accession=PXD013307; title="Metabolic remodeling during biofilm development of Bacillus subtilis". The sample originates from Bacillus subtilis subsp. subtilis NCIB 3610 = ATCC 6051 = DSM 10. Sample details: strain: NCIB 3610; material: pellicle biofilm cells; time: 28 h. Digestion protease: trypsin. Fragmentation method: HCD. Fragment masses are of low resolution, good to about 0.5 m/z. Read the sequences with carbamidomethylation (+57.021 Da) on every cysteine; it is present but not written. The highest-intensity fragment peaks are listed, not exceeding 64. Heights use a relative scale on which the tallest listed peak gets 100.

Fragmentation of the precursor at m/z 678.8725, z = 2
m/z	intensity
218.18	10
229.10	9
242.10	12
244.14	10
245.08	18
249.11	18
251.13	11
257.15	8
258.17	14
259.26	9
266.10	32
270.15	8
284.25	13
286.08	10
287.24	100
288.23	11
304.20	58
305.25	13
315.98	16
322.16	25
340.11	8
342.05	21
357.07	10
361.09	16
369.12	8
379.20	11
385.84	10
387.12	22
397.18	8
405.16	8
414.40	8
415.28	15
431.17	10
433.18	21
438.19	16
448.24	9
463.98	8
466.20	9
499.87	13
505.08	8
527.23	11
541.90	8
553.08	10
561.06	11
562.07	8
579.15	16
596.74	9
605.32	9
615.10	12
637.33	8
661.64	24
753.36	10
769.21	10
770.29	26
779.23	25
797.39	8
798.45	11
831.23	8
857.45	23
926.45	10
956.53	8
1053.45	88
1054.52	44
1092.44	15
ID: FRPVSPIEQQR
Posterior probability: 99%
Mods: none; Formula: C60H97N19O17; Calculated monoisotopic mass: 1355.7310 Da; Precursor error: -0.4 ppm; Intensity explained: 37%; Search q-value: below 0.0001; Protein: Putative glycosyltransferase EpsD (epsD, P71053); Order not shown by the fragments: P6-I7, Q9-R11
Explained peaks:
b2-H2O or y2-NH3	286.08
b2-NH3	287.24
b2	304.20
y6²⁺	385.84
y3	431.17
b8²⁺	463.98
y9²⁺	527.23
y10²⁺	605.32
y6-NH3	753.36
y6	770.29
b7	797.39
y7	857.45
b8	926.45
y8	956.53
y9	1053.45